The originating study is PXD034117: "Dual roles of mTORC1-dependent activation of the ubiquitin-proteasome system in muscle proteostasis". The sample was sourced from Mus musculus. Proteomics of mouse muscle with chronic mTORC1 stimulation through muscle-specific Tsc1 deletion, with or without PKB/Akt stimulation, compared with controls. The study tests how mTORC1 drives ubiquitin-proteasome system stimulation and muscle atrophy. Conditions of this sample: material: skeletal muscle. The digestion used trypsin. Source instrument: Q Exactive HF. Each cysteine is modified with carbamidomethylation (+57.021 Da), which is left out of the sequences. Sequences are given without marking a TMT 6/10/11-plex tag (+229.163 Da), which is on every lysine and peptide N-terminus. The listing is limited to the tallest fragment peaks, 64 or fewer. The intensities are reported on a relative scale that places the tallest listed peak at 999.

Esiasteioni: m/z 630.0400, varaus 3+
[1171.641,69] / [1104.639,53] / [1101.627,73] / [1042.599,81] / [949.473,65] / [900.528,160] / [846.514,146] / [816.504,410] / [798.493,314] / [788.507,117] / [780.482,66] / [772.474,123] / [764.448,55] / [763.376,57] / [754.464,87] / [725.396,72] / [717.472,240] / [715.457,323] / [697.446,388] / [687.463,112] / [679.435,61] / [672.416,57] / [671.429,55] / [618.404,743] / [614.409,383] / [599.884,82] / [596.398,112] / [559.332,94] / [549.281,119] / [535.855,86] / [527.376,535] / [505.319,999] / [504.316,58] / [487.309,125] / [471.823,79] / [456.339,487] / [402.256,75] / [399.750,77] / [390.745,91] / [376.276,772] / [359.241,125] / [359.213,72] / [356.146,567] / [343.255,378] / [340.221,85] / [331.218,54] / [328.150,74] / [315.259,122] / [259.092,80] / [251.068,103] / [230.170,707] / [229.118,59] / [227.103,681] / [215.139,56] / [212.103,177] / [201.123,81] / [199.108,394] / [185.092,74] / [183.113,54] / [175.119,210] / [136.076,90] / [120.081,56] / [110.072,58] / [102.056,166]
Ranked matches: {"LLASTTPEEVLEK": 0.99}
Modified residues: only the fixed ones; Formula: C79[13C]8H148N16[15N]2O27; Precursor mass error: +0.6 ppm; Explained intensity: 78%; Backbone bonds with an ion: 11 of 12; Order taken from the database: P7-E8
Peak annotations:
102.056  immonium E
199.108  int TP
201.123  int EV-CO
227.103  int PE
229.118  int EV
230.170  whole tag
259.092  int EE
315.259  a1+
328.150  int TPE
343.255  b1+
356.146  int PEE
359.241  y4++
376.276  y1+
456.339  b2+
487.309  y2-H2O+
505.319  y2+
527.376  b3+
596.398  b4-H2O+
614.409  b4+
618.404  y3+
687.463  a5+
697.446  b5-H2O+
715.457  b5+
717.472  y4+
788.507  a6+
798.493  b6-H2O+
816.504  b6+
846.514  y5+
1042.599  b8+
1171.641  b9+